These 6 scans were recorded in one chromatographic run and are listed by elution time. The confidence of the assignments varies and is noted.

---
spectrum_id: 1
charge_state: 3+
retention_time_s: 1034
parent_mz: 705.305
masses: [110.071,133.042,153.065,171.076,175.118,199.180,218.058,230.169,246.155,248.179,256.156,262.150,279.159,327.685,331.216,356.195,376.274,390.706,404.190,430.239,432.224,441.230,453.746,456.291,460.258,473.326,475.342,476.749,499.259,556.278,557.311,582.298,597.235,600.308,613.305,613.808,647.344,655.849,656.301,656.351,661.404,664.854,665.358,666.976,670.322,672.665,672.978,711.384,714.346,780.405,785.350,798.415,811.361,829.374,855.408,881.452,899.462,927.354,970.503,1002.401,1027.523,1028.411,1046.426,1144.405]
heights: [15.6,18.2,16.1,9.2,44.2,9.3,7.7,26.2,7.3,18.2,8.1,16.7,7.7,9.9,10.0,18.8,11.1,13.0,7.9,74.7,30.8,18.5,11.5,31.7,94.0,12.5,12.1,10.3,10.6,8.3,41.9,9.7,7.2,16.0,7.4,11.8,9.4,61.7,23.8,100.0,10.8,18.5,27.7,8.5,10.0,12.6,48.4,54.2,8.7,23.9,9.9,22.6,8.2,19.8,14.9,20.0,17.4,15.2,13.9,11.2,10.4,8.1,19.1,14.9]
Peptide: (tmt)-TEPPGSTAGC(cam)N(deam)NTS(ph)PASR
Posterior probability: 75%
Lower-ranked matches: (tmt)-TEPPGSTAGC(cam)NN(deam)TS(ph)PASR, probability 15%
Protein's organism: Danio rerio
Fragment ions, taking the likeliest candidate: y1 (175.118), y2 (262.150), y4 (430.239), y5 (597.235), y8 (927.354), y10 (1144.405), b1 (331.216), b2 (460.258), b3 (557.311), b5 (711.384), b6 (798.415), b7 (899.462), b8 (970.503), b9 (1027.523), y5-H3PO4 (499.259), y6-H3PO4 (600.308), y7-H3PO4 (714.346), y8-H3PO4 (829.374), y10-H3PO4 (1046.426), b6-H2O (780.405), b7-H2O (881.452), GC(cam) internal (218.058), imm C(cam) (133.042), intact tag (230.169)

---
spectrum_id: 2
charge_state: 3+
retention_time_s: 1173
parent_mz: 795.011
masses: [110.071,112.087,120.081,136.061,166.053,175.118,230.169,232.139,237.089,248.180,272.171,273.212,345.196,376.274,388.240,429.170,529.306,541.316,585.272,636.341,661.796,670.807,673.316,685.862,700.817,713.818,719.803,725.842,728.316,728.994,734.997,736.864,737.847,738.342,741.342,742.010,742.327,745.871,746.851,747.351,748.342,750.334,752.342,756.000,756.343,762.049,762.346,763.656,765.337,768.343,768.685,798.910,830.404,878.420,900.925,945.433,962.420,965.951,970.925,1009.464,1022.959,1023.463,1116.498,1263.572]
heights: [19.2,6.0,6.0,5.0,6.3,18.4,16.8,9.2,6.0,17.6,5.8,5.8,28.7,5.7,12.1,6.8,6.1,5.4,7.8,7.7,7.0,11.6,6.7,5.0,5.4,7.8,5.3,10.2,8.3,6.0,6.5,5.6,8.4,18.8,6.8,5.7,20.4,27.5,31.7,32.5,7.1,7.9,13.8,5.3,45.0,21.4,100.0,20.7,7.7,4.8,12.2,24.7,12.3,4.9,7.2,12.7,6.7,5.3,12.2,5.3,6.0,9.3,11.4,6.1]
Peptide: (tmt)-DPVSSDN(deam)GNFHES(ph)SPDRGR
Posterior probability: 90%
Lower-ranked matches: none close
Protein's organism: Danio rerio
Order not shown by the fragments: P2-V3, S4-D6, G8-N9, S13-D16
Fragment ions: y1 (175.118), y2 (232.139), y3 (388.240), b1 (345.196), b3 (541.316), b6 (830.404), b7 (945.433), b9 (1116.498), b10 (1263.572), b11++ (700.817), b12++ (765.337), y10-H3PO4++ (585.272), y12-H3PO4++ (670.807), y13-H3PO4++ (728.316), y18-H3PO4++ (970.925), prec-H3PO4+++ (762.346), imm H (110.071), imm R-NH3 (112.087), imm F (120.081), intact tag (230.169)

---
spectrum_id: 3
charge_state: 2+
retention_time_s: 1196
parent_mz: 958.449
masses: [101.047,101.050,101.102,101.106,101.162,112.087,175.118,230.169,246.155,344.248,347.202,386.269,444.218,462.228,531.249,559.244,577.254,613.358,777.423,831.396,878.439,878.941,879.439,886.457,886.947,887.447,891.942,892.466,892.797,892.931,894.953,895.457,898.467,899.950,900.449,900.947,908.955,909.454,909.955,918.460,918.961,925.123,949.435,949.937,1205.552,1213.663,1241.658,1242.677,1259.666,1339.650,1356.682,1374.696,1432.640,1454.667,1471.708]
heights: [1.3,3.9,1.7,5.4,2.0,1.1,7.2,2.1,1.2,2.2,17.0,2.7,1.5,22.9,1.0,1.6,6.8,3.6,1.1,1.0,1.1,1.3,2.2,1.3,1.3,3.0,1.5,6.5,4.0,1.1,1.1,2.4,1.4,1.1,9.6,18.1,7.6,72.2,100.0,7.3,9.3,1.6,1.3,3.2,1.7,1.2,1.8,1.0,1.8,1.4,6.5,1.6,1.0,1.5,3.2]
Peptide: (tmt)-RTGS(ph)NAQAMLN(deam)DTAR
Posterior probability: 90%
Lower-ranked matches: none close
Protein's organism: Danio rerio
Order not shown by the fragments: T2-S4, N5-L10
Fragment ions: y1 (175.118), y2 (246.155), y3 (347.202), y4 (462.228), y5 (577.254), y11 (1205.552), b1 (386.269), b11 (1454.667), y4-H2O (444.218), y5-H2O (559.244), y14-H3PO4 (1432.640), b4-H3PO4 (613.358), b10-H3PO4 (1241.658), b11-H3PO4 (1356.682), b12-H3PO4 (1471.708), prec-H3PO4++ (909.454), prec-H2O++ (949.435), prec-NH3++ (949.937), imm R-NH3 (112.087), intact tag (230.169), prec-H3PO4++ isotope (909.955)

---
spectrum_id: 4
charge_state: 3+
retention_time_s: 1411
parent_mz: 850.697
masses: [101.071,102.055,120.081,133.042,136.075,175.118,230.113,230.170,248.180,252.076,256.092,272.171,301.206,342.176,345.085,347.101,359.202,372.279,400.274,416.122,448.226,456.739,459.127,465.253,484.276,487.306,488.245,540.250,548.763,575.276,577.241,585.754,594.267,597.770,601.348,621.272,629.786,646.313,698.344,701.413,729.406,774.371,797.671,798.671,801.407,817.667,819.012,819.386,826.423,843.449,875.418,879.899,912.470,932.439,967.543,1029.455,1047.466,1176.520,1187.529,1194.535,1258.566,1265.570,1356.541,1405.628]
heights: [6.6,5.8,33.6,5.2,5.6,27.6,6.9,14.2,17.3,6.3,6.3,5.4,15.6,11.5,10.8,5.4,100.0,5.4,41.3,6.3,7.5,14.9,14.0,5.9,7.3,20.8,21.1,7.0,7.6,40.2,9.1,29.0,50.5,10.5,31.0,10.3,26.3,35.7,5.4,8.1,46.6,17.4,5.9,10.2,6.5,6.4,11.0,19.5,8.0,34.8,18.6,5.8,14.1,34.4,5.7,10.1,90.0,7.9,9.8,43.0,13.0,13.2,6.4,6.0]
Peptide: (tmt)-AVSNQNS(ph)C(cam)DAFN(deam)GTQASEPSR
Posterior probability: 90%
Lower-ranked matches: none close
Protein's organism: Danio rerio
Order not shown by the fragments: S7-D9, P19-S20
Fragment ions: y1 (175.118), y3 (359.202), y4 (488.245), y5 (575.276), y6 (646.313), y7 (774.371), y8 (875.418), y9 (932.439), y10 (1047.466), y11 (1194.535), y11++ (597.770), y12 (1265.570), b1 (301.206), b2 (400.274), b3 (487.306), b4 (601.348), b5 (729.406), b6 (843.449), b10 (1356.541), y3-NH3 (342.176), y10-H2O (1029.455), y11-H2O (1176.520), b6-NH3 (826.423), b7-H3PO4 (912.470), b9-H3PO4 (1187.529), b10-H3PO4 (1258.566), b11-H3PO4 (1405.628), a2 (372.279), a5 (701.413), TQ internal (230.113), C(cam)DA internal (347.101), imm Q (101.071), imm E (102.055), imm F (120.081), imm C(cam) (133.042), intact tag (230.170)

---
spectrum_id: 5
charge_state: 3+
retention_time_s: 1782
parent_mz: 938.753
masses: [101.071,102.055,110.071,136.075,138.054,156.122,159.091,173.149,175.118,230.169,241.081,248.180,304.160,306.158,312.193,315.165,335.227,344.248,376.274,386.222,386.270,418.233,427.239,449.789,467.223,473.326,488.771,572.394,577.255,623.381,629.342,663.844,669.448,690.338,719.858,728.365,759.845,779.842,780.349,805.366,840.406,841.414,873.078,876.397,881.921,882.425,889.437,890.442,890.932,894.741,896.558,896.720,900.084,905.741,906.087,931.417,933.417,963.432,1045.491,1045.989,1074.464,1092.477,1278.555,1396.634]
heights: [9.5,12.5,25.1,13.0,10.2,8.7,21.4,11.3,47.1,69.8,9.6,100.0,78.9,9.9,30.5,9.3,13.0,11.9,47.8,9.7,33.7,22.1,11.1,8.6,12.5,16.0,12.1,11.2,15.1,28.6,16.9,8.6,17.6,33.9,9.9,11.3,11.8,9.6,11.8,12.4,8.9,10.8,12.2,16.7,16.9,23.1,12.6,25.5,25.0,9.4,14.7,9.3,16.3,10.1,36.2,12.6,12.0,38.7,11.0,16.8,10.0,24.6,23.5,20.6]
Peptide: (tmt)-RPAS(ph)PDETGSTQWQ(deam)SADLGTDER
Posterior probability: 90%
Lower-ranked matches: none close
Protein's organism: Danio rerio
Order not shown by the fragments: P2-D6, E7-Q12, G19-D21
Fragment ions: y1 (175.118), y2 (304.160), y5 (577.255), y6 (690.338), y7 (805.366), y8 (876.397), y9 (963.432), y10 (1092.477), y11 (1278.555), b1 (386.270), b6++ (467.223), y10-H2O (1074.464), b4-H3PO4 (623.381), b4-H3PO4++ (312.193), b6-H3PO4++ (418.233), b12-H3PO4++ (719.858), b12-H2O++ (759.845), prec-H3PO4+++ (906.087), imm Q (101.071), imm E (102.055), imm W (159.091), intact tag (230.169)

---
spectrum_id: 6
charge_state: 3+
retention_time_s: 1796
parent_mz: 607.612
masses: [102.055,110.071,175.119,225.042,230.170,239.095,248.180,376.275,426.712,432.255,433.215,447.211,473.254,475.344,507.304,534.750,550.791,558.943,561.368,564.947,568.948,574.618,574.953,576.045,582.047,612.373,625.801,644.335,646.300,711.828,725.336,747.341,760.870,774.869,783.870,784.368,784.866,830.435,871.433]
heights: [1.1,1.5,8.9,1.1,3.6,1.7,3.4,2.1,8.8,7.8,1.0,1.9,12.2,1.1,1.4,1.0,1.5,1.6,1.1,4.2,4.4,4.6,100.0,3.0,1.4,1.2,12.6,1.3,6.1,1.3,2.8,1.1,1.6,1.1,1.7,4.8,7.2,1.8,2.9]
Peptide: (tmt)-AGDLS(ph)SEM(ox)SSVASVR
Posterior probability: 35%
Lower-ranked matches: (tmt)-AGDLSS(ph)EM(ox)SSVASVR, probability 10%; (tmt)-AGDLSSEM(ox)S(ph)SVASVR, probability 5%; (tmt)-AGDLSSEM(ox)SS(ph)VASVR, probability 5%; other, probability 45%
Fragment ions, taking the likeliest candidate: y1 (175.119), y4 (432.255), y8++ (426.712), y10++ (534.750), b3 (473.254), y12-H3PO4++ (625.801), y14-H3PO4++ (711.828), b7-H3PO4 (871.433), prec-H3PO4+++ (574.953), imm E (102.055), intact tag (230.170)

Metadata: In terms of species, the sample is from Danio rerio. Sample details: material: liver; extract: IMAC phosphopeptide enrichment; tmt mix: wild type and elovl6 knockout livers. The peptides come from proteins digested with trypsin. Spectra from Q Exactive Plus, fragmentation method HCD.